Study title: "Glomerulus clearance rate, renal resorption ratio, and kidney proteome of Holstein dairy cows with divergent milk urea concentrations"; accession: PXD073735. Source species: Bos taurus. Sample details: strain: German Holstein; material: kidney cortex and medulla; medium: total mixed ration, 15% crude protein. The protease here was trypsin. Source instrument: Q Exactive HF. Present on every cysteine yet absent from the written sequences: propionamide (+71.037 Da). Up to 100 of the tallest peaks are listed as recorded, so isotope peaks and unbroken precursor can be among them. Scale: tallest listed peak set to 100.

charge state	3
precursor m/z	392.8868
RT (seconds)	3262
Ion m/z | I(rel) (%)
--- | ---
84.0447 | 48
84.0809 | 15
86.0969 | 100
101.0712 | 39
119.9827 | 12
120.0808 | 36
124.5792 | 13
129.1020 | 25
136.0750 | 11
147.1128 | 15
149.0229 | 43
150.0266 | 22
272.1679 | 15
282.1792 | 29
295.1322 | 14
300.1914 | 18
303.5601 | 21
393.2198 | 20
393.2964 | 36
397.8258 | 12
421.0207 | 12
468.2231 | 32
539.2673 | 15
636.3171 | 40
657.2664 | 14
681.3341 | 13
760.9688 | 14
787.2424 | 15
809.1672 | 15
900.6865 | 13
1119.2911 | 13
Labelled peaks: 84.04 immonium Q-NH3; 84.08 immonium K-NH3; 86.10 immonium L/I; 101.07 immonium Q; 120.08 immonium F; 129.10 y(1)-H2O; 147.11 y(1); 282.18 b(3)-H2O; 300.19 b(3); 468.22 y(3); 539.27 y(4); 636.32 y(5)
Sequence: VSIIQPACFK
ID confidence: 99%
Close rivals: nothing close
Molecular formula: C54H89N13O14S | Calculated mass: 1175.6373 Da | Mass error: +1.1 ppm | Bonds covered: 5 of 9 | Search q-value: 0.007 | From protein: 11-beta-hydroxysteroid dehydrogenase type 2 (HSD11B2, O77667) | Location: 257-266 | Species: Bos taurus | Observed mass: 1175.639 Da | Order taken from the database: V1-I3, I4-Q5, C8-F9